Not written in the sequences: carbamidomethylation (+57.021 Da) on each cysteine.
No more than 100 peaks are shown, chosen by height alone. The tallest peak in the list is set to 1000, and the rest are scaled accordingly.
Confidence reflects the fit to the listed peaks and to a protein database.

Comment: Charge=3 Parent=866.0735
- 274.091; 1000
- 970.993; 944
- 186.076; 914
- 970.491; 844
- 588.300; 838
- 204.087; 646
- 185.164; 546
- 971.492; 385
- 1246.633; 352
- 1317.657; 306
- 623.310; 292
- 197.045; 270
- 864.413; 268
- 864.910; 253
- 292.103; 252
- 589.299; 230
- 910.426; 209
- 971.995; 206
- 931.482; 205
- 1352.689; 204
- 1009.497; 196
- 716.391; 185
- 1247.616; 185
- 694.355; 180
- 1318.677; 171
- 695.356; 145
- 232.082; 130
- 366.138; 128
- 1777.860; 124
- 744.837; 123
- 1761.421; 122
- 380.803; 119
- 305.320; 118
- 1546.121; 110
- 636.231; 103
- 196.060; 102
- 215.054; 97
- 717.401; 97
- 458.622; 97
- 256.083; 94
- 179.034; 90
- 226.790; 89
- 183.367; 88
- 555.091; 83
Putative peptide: VIGDTHASEVSQKPNTEK, carrying O-linked sugar of composition HexNAc1Hex1NeuAc1 (+656.228 Da) at an undetermined site - high, 90%
Fragment ions:
  185.164 a2+
  186.076 oxonium HexNAc-H2O
  204.087 oxonium HexNAc
  274.091 oxonium NeuAc-H2O
  292.103 oxonium NeuAc
  366.138 oxonium HexHexNAc
  588.300 y5+
  589.299 y5+ M+1
  623.310 b6+
  694.355 b7+
  695.356 b7+ M+1
  716.391 y6+
  717.401 y6+ M+1
  864.413 y16++
  864.910 y16++ M+1
  910.426 b9+
  931.482 y8+
  970.491 Y0++
  970.993 Y0++ M+1
  971.492 Y0++ M+2
  971.995 Y0++ M+3
  1009.497 b10+
  1246.633 y11+
  1317.657 y12+
  1352.689 b13+

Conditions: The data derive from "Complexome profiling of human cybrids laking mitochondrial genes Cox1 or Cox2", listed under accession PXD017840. organism=Homo sapiens. Recorded for this sample: run type: fraction series; strain: 143B osteosarcoma-derived cybrid; genotype: lacking mitochondrial MT-CO2 (Cox2); extract: blue-native gel slice, in-gel tryptic digest; fraction: 37. The peptides come from proteins digested with trypsin. MS instrument: Q Exactive | fragmentation: HCD.